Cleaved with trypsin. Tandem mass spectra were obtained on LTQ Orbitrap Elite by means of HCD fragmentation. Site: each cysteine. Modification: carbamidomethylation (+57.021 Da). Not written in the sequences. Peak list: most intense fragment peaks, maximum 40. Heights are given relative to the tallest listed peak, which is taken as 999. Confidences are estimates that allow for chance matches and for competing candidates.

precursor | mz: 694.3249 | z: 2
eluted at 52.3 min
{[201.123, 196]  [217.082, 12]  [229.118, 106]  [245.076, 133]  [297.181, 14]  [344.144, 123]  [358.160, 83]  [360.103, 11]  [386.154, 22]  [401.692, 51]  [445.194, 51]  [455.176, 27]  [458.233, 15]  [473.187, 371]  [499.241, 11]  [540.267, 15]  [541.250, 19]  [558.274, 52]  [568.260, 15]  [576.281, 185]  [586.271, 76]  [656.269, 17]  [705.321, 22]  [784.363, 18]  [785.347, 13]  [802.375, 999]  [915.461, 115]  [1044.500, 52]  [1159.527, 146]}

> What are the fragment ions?
576.28 is y5, 705.32 is y6, 802.38 is y7, 401.69 is y7++, 915.46 is y8, 458.23 is y8++, 1044.50 is y9, 1159.53 is y10, 229.12 is b2, 344.14 is b3, 473.19 is b4, 586.27 is b5, 558.27 is y5-H2O, 784.36 is y7-H2O, 785.35 is y7-NH3, 455.18 is b4-H2O, 568.26 is b5-H2O, 201.12 is a2, 445.19 is a4, 217.08 is internal DE-CO, 245.08 is internal DE, 358.16 is internal IDE, 656.27 is internal PEPSNM

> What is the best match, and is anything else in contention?
DIDELPEPSNMK
How sure: almost certain

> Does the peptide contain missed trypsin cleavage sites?
Zero missed sites.

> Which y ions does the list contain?
y5, y6, y7, y8, y9 and y10.

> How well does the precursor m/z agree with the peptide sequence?
m/z calculated: 694.3241. Resulting error: +1.1 ppm.

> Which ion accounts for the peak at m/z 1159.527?
The ion y10 accounts for m/z 1159.527: the last 10 residues (DELPEPSNMK), charge 1+.